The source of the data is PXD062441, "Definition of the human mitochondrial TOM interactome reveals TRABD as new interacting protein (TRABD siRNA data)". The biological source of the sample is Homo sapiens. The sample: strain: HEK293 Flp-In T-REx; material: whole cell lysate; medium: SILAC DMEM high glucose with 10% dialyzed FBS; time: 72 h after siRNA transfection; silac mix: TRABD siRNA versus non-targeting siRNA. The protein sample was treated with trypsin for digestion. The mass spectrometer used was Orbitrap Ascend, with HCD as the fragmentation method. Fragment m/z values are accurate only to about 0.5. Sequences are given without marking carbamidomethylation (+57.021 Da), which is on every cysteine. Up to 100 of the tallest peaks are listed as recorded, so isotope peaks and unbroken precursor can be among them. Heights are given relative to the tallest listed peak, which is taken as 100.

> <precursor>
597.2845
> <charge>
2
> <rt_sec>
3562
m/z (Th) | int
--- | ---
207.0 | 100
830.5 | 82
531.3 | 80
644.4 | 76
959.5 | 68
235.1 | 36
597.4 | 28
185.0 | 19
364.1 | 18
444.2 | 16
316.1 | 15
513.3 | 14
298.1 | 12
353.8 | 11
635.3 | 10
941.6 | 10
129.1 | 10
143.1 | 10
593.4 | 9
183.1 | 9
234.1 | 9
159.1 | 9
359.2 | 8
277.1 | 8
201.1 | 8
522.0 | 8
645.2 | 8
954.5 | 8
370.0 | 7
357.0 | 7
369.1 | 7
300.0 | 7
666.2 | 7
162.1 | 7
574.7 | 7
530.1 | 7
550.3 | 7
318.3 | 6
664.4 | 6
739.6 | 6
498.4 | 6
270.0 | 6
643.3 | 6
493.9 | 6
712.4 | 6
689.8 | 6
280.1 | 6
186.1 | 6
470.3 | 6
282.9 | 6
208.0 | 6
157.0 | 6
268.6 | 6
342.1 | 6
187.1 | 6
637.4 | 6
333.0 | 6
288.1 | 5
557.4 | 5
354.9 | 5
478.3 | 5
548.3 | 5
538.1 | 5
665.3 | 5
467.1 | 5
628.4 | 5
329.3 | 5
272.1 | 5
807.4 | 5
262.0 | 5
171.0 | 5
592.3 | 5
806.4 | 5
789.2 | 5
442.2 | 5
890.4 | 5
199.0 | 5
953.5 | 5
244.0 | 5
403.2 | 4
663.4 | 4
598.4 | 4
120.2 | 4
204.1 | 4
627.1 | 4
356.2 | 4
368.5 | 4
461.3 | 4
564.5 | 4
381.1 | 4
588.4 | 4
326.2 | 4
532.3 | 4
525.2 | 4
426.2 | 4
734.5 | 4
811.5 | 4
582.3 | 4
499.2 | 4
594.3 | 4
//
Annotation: y1 +R(+10) at 185.0 | y2 +M at 316.1 | y3 +Q at 444.2 | y4 +S at 531.3 | y5 +L at 644.4 | y6 +W at 830.5 | y7 +E at 959.5 | b2 +SF at 235.1 | b3 +E at 364.1 | b4 +W at 550.3 | b5 +L at 663.4 | y2-H2O at 298.1 | y4-H2O at 513.3 | a2 at 207.0 | imm(W) at 159.1
Candidate: SFEWLSQMR(+10) - 99%
Chemical formula: C47[13C]6H78N10[15N]4O15S | Monoisotopic mass: 1192.5574 Da | Share of listed intensity explained: 51% | Bonds covered: 7 of 8 | Protein match: Cytoplasmic dynein 1 heavy chain 1 (DYNC1H1, Q14204) | Position in protein: 1835-1843 | Protein's organism: Homo sapiens | Residues whose order the peaks leave open: S1-F2